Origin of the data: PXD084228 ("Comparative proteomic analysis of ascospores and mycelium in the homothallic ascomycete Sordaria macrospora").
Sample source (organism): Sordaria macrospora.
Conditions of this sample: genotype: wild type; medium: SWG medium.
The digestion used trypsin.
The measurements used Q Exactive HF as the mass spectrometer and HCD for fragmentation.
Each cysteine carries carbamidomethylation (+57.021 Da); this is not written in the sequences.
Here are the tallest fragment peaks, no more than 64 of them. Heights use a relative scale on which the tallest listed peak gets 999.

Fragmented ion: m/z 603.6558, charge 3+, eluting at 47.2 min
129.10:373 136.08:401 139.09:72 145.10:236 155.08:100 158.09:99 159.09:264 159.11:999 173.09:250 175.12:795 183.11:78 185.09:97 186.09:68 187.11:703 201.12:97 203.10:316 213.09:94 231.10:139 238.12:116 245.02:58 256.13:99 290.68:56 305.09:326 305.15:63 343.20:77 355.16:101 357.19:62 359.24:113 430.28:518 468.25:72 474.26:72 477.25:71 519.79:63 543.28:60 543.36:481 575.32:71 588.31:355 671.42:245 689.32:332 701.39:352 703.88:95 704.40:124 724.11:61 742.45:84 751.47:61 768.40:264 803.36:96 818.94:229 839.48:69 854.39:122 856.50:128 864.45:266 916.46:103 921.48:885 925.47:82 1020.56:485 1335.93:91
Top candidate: no reliable match